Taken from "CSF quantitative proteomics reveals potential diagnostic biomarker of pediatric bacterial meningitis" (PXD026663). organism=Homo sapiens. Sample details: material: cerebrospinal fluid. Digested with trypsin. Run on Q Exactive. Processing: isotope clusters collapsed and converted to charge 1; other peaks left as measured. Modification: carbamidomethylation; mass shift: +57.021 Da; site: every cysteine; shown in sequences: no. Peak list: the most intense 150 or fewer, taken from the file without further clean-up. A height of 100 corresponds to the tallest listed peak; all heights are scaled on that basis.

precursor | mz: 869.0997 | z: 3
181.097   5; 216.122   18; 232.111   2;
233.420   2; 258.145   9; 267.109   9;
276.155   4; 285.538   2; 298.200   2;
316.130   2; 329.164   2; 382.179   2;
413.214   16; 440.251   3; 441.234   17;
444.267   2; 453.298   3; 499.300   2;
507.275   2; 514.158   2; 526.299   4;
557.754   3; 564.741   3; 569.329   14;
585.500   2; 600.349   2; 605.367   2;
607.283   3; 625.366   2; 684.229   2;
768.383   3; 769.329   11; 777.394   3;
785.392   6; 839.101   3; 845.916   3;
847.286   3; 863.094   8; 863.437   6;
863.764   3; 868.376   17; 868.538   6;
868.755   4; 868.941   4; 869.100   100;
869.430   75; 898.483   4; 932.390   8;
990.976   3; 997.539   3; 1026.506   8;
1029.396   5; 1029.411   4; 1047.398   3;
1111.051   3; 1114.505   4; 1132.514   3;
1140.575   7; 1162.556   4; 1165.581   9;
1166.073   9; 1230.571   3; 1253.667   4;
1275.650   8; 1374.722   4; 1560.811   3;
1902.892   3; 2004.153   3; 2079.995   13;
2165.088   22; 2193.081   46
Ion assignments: 276.16: y2; 413.21: y3; 526.30: y4; 625.37: y5; 785.39: y6; 898.48: y7; 990.98: b16^2; 2080.00: b17; 2193.08: b18; 1165.58: b19^2; 258.15: y2-H2O; 768.38: y6-NH3; 441.23: y7-NH3^2; 2165.09: a18; 863.09: precursor-H2O^3; 869.10: precursor^3; 869.43: precursor^3 iso1; 1166.07: b19^2 iso1
Best hit: MPCTEDYLSLILN(deam)RLCVLHEK
Conf.: uncertain, 50%
Runners-up: MPCTEDYLSLILNR(cit)LCVLHEK (outside chance, 15%); anything else (outside chance, 35%)
The doubt is over which residue is modified.
Observed mass: 2604.277 Da